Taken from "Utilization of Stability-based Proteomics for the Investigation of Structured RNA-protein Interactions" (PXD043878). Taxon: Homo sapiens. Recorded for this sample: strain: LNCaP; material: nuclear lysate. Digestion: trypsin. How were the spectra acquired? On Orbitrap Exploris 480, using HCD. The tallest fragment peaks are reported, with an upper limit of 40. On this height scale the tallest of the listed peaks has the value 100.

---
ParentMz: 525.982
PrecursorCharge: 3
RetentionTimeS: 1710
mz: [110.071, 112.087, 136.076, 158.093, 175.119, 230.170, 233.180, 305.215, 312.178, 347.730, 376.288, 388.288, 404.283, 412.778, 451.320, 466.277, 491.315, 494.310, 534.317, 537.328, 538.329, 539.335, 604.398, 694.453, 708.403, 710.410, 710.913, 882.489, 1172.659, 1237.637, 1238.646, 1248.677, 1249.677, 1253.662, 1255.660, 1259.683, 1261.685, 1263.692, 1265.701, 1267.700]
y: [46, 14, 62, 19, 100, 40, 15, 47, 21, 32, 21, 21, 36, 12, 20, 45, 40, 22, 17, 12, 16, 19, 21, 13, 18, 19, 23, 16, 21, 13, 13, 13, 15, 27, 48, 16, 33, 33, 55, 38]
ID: [+304.2071]-VSIYDSK[+304.2071]R, probability 0.99
PTMs: a TMTpro tag on the N-terminus and a TMTpro tag on K7
Molecular formula: C58[13C]14H120N14[15N]4O20
Theoretical neutral mass: 1574.9277 Da
Matched intensity: 41%
Cleavages seen: 5 of 7
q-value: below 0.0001
Taxon: Homo sapiens
Measured neutral mass: 1574.924 Da
Labelled peaks:
112.087: imm. R-NH3
136.076: imm. Y
158.093: y1-NH3
175.119: y1
305.215: cleaved tag
347.730: y3++
376.288: a1
404.283: b1
491.315: b2
534.317: y6-H2O++
604.398: b3
694.453: y3
882.489: b5
1172.659: y7